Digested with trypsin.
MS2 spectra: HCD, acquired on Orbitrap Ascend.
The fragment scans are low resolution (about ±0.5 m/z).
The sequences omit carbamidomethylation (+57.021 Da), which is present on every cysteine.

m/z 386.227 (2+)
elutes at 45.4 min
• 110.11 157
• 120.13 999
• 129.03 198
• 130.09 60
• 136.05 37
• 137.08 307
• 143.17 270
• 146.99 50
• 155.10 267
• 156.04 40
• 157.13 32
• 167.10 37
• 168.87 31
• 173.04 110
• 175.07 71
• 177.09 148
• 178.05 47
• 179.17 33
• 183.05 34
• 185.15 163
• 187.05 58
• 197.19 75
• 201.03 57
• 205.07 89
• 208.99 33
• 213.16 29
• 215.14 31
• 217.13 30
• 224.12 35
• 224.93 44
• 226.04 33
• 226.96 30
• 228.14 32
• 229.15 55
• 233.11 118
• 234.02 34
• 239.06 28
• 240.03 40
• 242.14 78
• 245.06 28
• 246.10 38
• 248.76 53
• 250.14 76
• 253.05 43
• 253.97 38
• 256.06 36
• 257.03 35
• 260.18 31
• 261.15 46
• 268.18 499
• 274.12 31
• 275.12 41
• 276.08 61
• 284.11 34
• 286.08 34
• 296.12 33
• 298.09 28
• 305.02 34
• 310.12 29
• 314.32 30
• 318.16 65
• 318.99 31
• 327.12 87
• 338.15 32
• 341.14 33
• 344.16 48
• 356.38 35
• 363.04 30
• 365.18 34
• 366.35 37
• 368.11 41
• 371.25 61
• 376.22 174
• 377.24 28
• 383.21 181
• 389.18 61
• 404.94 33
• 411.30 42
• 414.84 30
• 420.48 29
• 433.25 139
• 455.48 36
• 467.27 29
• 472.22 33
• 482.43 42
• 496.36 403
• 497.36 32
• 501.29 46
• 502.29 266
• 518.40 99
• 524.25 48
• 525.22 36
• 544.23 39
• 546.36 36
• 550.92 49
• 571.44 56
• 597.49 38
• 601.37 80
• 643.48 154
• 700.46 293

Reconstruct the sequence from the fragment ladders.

With a charge of 2+, the precursor at m/z 386.227 amounts to 770.439 Da as a neutral molecule.

y series from the C-terminal end, starting value H2O + H+ (19.018):
y 155.10: +136.08 = a gap that this step does not resolve
y 268.18: +113.08 = L/I
y 383.21: +115.03 = D
y 496.36: +113.15 = L/I
y 643.48: +147.12 = F
y 700.46: +56.98 = G
Beyond the last y ion, up to the whole peptide (MH+): 70.99 = A

b ladder, starting at 1.007 for a proton, read from the N-terminus:
b 129.03: +128.02 = perhaps K/Q, or A + G (order unknown)
b 276.08: +147.05 = F
b 389.18: +113.10 = L/I
The last b ion falls 364.26 short of MH+ minus water, which corresponds to a gap that this step does not resolve

Combined: AGFLDL[gap 136.08]. These steps give only the mass of each gap. Each L may be isoleucine.

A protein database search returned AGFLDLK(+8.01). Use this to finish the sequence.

K(+8.01) weighs 136.109, for the gap of 136.08.
The whole peptide comes to 770.442 Da, against 770.439 measured.

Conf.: very strong, 99%
Peaks accounted for:
120.13  Imm-F
129.03  b2
137.08  y1-H2O
155.10  y1
268.18  y2
276.08  b3
365.18  y3-H2O
383.21  y3
389.18  b4
496.36  y4
497.36  y4 13C
643.48  y5
700.46  y6